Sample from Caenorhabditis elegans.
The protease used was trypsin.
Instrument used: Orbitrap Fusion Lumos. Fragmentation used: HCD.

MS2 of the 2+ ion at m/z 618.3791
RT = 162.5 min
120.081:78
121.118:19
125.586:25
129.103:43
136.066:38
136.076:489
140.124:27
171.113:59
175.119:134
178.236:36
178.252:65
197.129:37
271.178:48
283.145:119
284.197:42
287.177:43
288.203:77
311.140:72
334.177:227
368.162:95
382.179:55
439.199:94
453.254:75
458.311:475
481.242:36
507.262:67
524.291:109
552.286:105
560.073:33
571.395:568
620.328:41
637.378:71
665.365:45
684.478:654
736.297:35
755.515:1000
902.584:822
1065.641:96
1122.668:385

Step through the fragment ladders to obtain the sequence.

The precursor has m/z 618.3791 and charge 2+, which gives a neutral mass of 1234.744 Da.

y series, read from the C-terminus, beginning at water plus a proton (19.018):
y1 175.119: +156.101 = R
y2 288.203: +113.084 = L/I
y4 458.311: +170.108 = perhaps A + V, or G + L/I (order unknown)
y5 571.395: +113.084 = L/I
y6 684.478: +113.083 = L/I
y7 755.515: +71.037 = A
y8 902.584: +147.069 = F
y9 1065.641: +163.057 = Y
y10 1122.668: +57.027 = G
MH+ - last y ion: 113.08 = L/I

b series | from N-terminus | start H+ (1.007):
b2 171.113: +170.106 = perhaps A + V, or G + L/I (order unknown)
b3 334.177: +163.064 = Y
b4 481.242: +147.065 = F
b5 552.286: +71.044 = A
b6 665.365: +113.079 = L/I

The steps fix LGYFALL[gap 170.108]LR, where a mass stands for residues that they leave open. Each L may be isoleucine.

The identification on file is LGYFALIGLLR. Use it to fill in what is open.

170.108 = GL (calculated 170.106)
The whole peptide comes to 1234.744 Da, against 1234.744 measured.

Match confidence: 99%
Matched peaks: 755.515 y7 | 902.584 y8 | 684.478 y6 | 571.395 y5 | 136.076 imm. Y | 458.311 y4 | 1122.668 y10 | 334.177 b3 | 175.119 y1 | 283.145 YF-CO internal | 524.291 a5 | 552.286 b5 | 1065.641 y9 | 368.162 GYF internal | 439.199 GYFA internal | 120.081 imm. F | 288.203 y2 | 453.254 a4 | 311.140 YF internal | 171.113 b2 | 382.179 YFA internal | 271.178 y2-NH3 | 665.365 b6 | 284.197 LIG internal | 481.242 b4